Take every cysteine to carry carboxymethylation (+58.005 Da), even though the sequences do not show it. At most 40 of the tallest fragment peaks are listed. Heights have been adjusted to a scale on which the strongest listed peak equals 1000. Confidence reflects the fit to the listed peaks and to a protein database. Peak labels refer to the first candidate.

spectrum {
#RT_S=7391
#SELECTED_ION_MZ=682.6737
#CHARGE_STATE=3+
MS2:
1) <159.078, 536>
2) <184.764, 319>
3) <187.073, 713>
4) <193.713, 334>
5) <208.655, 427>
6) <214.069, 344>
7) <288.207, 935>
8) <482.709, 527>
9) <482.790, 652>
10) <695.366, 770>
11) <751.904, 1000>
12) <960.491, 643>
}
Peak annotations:
  159.08 a(2)+
  187.07 b(2)+
  695.37 y(12)++
  751.90 y(13)++
  960.49 y(8)+
Ranked matches:
1. DAEEVISQTIH(+15.99)TIADM(+15.99)IK, outside chance

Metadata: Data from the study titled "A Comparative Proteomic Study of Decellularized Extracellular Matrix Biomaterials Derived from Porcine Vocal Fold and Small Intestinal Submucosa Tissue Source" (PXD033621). The origin of the sample is Sus scrofa. Recorded for this sample: material: small intestinal submucosa; treatment: decellularized (commercial). Proteolysis was carried out with trypsin. Note that the instrument was Orbitrap Fusion.